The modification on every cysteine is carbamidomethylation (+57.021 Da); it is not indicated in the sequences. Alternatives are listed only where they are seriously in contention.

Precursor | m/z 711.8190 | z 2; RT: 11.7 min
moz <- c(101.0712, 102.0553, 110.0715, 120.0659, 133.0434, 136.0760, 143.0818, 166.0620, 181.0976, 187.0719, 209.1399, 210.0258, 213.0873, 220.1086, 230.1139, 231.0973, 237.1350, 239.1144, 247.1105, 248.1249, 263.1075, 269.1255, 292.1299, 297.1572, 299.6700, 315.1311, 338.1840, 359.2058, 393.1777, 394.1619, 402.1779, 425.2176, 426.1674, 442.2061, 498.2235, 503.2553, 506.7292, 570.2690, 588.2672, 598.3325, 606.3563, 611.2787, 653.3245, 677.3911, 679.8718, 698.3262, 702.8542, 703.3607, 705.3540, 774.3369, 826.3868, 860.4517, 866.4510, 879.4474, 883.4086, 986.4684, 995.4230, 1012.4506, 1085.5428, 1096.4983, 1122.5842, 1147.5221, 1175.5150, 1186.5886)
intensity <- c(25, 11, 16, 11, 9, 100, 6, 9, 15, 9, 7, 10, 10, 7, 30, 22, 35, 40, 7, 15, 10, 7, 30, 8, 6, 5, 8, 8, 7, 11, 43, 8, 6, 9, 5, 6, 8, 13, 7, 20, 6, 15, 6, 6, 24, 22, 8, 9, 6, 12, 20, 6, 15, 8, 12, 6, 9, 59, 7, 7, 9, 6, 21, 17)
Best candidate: THYPAQQGEYQT
Estimated probability: 99%
Not ruled out: nothing close
PTMs: none
Mass error: +1.6 ppm
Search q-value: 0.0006
Source protein: BAG family molecular chaperone regulator 3 (BAG3, O95817)
Measured neutral mass: 1421.623 Da
Peptide ends: one end was not made by the enzyme
Residues whose order the peaks leave open: T1-H2, P4-A5
Annotated peaks: Q immonium 101.07, y1-H2O+ 102.06, H immonium 110.07, y1+ 120.07, Y immonium 136.08, internal GE 187.07, y2-H2O+ 230.11, y2-NH3+ 231.10, b2+ 239.11, y2+ 248.12, internal YQ 292.13, internal PAQ 297.16, internal QGE 315.13, y3-H2O+ 393.18, y3-NH3+ 394.16, b3+ 402.18, internal PAQQ 425.22, b8++ 442.21, b9++ 506.73, b5+ 570.27, b10++ 588.27, internal PAQQGE 611.28, b6+ 698.33, b7+ 826.39, b8+ 883.41, b9-NH3+ 995.42, b9+ 1012.45, a10+ 1147.52, b10+ 1175.52

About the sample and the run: The material is from Homo sapiens. Experimental condition: strain: HEK293; material: cells; genotype: BAG3-FLAG + CaMKIIδ(D-S)-Myc overexpression; extract: anti-FLAG immunoprecipitate, BAG3 gel band, trypsin digest. The digestion used trypsin. MS/MS on Q Exactive, fragmentation by HCD.